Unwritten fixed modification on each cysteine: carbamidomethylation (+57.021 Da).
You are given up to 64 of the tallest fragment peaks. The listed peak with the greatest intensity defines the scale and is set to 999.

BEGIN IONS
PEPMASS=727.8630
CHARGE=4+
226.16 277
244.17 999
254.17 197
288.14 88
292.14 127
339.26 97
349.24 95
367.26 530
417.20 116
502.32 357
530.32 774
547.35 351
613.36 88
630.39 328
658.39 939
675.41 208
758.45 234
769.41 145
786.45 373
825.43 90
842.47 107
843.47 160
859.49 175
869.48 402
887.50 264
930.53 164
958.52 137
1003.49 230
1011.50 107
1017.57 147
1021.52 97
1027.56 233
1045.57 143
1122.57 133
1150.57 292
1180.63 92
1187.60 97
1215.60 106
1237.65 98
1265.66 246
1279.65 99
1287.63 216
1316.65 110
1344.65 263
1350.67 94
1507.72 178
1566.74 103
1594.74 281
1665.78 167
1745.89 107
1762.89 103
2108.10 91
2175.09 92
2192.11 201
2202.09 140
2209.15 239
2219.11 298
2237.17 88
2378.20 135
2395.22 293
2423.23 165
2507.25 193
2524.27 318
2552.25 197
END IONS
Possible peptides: {"RPIYQQTASYGHFGRPEFTWEIPK": "99%"}
Modified residues: none
Monoisotopic mass: 2907.4456 Da
Precursor error: -7.8 ppm
Matched intensity: 65%
Backbone bonds with an ion: 14 of 23
Taxon: Sparus aurata
Precursor neutral mass: 2907.423 Da
Residues the ladder does not order: R1-P2, Y10-G11, H12-R15, P16-T19, P23-K24
Annotation:
244.17 → y2
658.39 → b5
530.32 → b4
367.26 → b3
869.48 → b7-H2O
786.45 → b6
630.39 → a5
2524.27 → y21-H2O or a21
2219.11 → b19-H2O
2395.22 → a20
226.16 → a2 or y2-H2O
887.50 → b7
1265.66 → b11
2209.15 → a19
758.45 → a6
1027.56 → b9-H2O
254.17 → b2
2552.25 → b21
859.49 → a7
2423.23 → b20
930.53 → b16 2+ or a8
1017.57 → a9
769.41 → b6-NH3
1045.57 → b9
958.52 → b8
1011.50 → y17 2+
1745.89 → b15-NH3
1762.89 → b15
1237.65 → a11
339.26 → a3 or y3-H2O
349.24 → b3-H2O
1180.63 → a10
2108.10 → a18
2237.17 → b19

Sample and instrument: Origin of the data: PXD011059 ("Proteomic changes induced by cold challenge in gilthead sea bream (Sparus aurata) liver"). The sample derives from Sparus aurata. Conditions of this sample: material: liver (pool of three fish); time: t0 (start, 18 °C); medium: experimental feed formulation; setting: recirculating aquaculture system tanks; extract: urea/thiourea/CHAPS protein extract, filter-aided tryptic digest. The proteins were cleaved with trypsin. Recorded on Q-Tof Ultima. Fragments were measured at unit resolution, so match them within 0.5 m/z.